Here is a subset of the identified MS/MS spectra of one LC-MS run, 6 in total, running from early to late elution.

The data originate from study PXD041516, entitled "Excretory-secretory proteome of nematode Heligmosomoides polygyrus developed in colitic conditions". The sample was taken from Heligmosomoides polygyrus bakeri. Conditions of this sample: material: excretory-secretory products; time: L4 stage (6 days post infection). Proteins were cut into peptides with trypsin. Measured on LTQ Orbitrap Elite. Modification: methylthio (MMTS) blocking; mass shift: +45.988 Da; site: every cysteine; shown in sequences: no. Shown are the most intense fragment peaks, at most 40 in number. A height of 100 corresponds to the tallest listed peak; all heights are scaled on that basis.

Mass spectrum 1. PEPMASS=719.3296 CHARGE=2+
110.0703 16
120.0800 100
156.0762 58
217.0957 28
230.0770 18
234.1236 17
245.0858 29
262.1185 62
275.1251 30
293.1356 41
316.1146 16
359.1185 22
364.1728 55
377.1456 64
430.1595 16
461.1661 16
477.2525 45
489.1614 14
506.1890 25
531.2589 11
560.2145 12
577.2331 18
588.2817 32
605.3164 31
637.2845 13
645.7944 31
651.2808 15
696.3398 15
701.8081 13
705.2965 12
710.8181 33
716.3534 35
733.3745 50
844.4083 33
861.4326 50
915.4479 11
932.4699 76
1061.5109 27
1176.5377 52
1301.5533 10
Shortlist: {"FNDEAQQQLAHH": 0.99}
PTMs: none
Elemental formula: C61H88N20O21
Explained intensity: 84%
Precursor neutral mass: 1436.645 Da
Peptide ends: one end was not made by the enzyme
Stretches of unproven order: none
Peak identities:
| m/z | ion |
|---|---|
| 110.0703 | immonium H |
| 120.0800 | immonium F |
| 156.0762 | y1 |
| 230.0770 | ND internal |
| 234.1236 | a2 |
| 262.1185 | b2 |
| 275.1251 | y2-H2O |
| 293.1356 | y2 |
| 316.1146 | DEA internal |
| 359.1185 | NDE internal |
| 364.1728 | y3 |
| 377.1456 | b3 |
| 430.1595 | NDEA internal |
| 477.2525 | y4 |
| 489.1614 | b4-NH3 |
| 506.1890 | b4 |
| 531.2589 | y9^2+ |
| 605.3164 | y5 |
| 637.2845 | y11-NH3^2+ |
| 645.7944 | y11^2+ |
| 710.8181 | prec-NH3^2+ |
| 716.3534 | y6-NH3 |
| 733.3745 | y6 |
| 844.4083 | y7-NH3 |
| 861.4326 | y7 |
| 915.4479 | y8-NH3 |
| 932.4699 | y8 |
| 1061.5109 | y9 |
| 1176.5377 | y10 |

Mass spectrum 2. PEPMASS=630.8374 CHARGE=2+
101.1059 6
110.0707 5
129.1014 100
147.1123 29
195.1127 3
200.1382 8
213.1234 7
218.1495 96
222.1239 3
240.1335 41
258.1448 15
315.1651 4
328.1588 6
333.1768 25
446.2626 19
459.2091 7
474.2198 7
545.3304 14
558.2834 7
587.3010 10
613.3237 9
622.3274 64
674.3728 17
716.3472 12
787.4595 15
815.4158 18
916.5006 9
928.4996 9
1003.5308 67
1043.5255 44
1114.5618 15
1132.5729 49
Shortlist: {"KESEIEVLDAK": 0.99}
PTMs: none
Elemental formula: C54H93N13O21
Explained intensity: 95%
Precursor neutral mass: 1259.660 Da
Peptide ends: one end was not made by the enzyme
Stretches of unproven order: none
Peak identities:
| m/z | ion |
|---|---|
| 101.1059 | a1 |
| 129.1014 | y1-H2O |
| 147.1123 | y1 |
| 200.1382 | y2-H2O |
| 218.1495 | y2 |
| 240.1335 | b2-H2O |
| 258.1448 | b2 |
| 315.1651 | y3-H2O |
| 333.1768 | y3 |
| 446.2626 | y4 |
| 459.2091 | ESEI internal |
| 474.2198 | b4 |
| 545.3304 | y5 |
| 587.3010 | b5 |
| 622.3274 | prec-NH3^2+ |
| 674.3728 | y6 |
| 716.3472 | b6 |
| 787.4595 | y7 |
| 815.4158 | b7 |
| 916.5006 | y8 |
| 928.4996 | b8 |
| 1003.5308 | y9 |
| 1043.5255 | b9 |
| 1114.5618 | b10 |
| 1132.5729 | y10 |

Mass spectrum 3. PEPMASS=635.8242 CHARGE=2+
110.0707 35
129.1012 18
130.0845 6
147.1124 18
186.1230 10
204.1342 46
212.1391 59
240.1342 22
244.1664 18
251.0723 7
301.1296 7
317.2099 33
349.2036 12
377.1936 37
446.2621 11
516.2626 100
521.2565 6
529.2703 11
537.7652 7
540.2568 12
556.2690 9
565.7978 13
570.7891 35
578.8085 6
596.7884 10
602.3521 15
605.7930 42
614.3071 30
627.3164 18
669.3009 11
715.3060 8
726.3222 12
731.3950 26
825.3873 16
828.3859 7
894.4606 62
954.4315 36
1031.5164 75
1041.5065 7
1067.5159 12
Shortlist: {"[+26.0157]-NVHYEGVELGK": 0.85}
PTMs: an acetaldehyde adduct on the N-terminus
Explained intensity: 73%
Precursor neutral mass: 1269.634 Da
Stretches of unproven order: none
Peak identities:
| m/z | ion |
|---|---|
| 110.0707 | immonium H |
| 129.1012 | y1-H2O |
| 130.0845 | y1-NH3 |
| 147.1124 | y1 |
| 186.1230 | y2-H2O |
| 204.1342 | y2 |
| 212.1391 | a2 |
| 240.1342 | b2 |
| 301.1296 | HY internal |
| 377.1936 | b3 |
| 446.2621 | y4 |
| 516.2626 | y9^2+ |
| 540.2568 | b4 |
| 565.7978 | y10^2+ |
| 602.3521 | y6 |
| 627.3164 | prec-NH3^2+ |
| 669.3009 | b5 |
| 726.3222 | b6 |
| 731.3950 | y7 |
| 825.3873 | b7 |
| 894.4606 | y8 |
| 954.4315 | b8 |
| 1031.5164 | y9 |
| 1067.5159 | b9 |

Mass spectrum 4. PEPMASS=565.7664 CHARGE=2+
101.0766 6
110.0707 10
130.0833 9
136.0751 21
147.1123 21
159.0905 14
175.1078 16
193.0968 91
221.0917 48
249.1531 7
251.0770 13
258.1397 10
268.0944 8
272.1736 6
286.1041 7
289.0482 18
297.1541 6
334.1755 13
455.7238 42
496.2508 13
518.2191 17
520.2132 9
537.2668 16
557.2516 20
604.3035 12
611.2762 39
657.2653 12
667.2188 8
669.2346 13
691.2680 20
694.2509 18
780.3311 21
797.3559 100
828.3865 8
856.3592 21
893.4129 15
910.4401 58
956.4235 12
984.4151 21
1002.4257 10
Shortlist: {"GYLWDAQQK, carrying a sodium ion in place of a proton (+21.982 Da) at an undetermined site": 0.90}
Precursor neutral mass: 1129.518 Da
Peak identities:
| m/z | ion |
|---|---|
| 136.0751 | immonium Y |
| 147.1123 | y1 |
| 159.0905 | immonium W |
| 193.0968 | a2 |
| 221.0917 | b2 |
| 334.1755 | b3 |
| 455.7238 | y7^2+ |
| 557.2516 | prec-NH3^2+ |
| 611.2762 | y5 |
| 657.2653 | b5 |
| 780.3311 | y6-NH3 |
| 797.3559 | y6 |
| 856.3592 | b7 |
| 893.4129 | y7-NH3 |
| 910.4401 | y7 |
| 956.4235 | a8 |
| 984.4151 | b8 |

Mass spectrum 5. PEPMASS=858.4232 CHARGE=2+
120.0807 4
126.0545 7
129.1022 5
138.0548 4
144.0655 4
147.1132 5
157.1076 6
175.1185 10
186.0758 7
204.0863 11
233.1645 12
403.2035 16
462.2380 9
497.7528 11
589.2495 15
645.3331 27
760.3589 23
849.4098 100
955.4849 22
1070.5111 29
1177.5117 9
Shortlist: {"RQAEEIIDDIEGGNR at M+1": 0.90}
PTMs: none
Elemental formula: C69H115N23O28
Explained intensity: 69%
Precursor neutral mass: 1714.832 Da (M+1 peak)
Stretches of unproven order: R1-D8, I10-E11, G12-N14
Peak identities:
| m/z | ion |
|---|---|
| 157.1076 | y1-H2O |
| 175.1185 | y1 |
| 403.2035 | y4 |
| 645.3331 | y6 |
| 760.3589 | y7 |
| 849.4098 | prec-NH3^2+ |
| 955.4849 | b8 |
| 1070.5111 | b9 |

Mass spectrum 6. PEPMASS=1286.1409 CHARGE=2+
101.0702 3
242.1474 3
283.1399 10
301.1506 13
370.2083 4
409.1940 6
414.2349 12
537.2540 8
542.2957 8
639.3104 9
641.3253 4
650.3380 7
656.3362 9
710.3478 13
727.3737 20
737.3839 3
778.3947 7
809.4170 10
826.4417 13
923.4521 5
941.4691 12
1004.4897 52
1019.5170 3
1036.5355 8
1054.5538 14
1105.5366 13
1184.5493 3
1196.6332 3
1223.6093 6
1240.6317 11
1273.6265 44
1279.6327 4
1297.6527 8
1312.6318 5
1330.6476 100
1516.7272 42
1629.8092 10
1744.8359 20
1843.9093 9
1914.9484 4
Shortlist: {"ATQLQNAVDLWGPATPEQLQCLK at M+1": 0.99}
PTMs: only the fixed ones
Elemental formula: C112H180N30O35S2
Explained intensity: 97%
Precursor neutral mass: 2570.267 Da (M+1 peak)
Stretches of unproven order: A1-Q3, P13-A14, P16-E17, C21-K23
Peak identities:
| m/z | ion |
|---|---|
| 101.0702 | immonium Q |
| 283.1399 | b3-H2O |
| 301.1506 | b3 |
| 370.2083 | QLQ internal |
| 409.1940 | y3 |
| 414.2349 | b4 |
| 537.2540 | y4 |
| 542.2957 | b5 |
| 639.3104 | b6-NH3 |
| 650.3380 | y5 |
| 656.3362 | b6 |
| 710.3478 | b7-NH3 |
| 727.3737 | b7 |
| 778.3947 | y6 |
| 809.4170 | b8-NH3 |
| 826.4417 | b8 |
| 923.4521 | b9-H2O |
| 941.4691 | b9 |
| 1004.4897 | y8 |
| 1036.5355 | b10-H2O |
| 1054.5538 | b10 |
| 1105.5366 | y9 |
| 1223.6093 | b11-NH3 |
| 1240.6317 | b11 |
| 1273.6265 | y11 |
| 1279.6327 | b12-H2O |
| 1297.6527 | b12 |
| 1312.6318 | y12-H2O |
| 1330.6476 | y12 |
| 1516.7272 | y13 |
| 1629.8092 | y14 |
| 1744.8359 | y15 |
| 1843.9093 | y16 |
| 1914.9484 | y17 |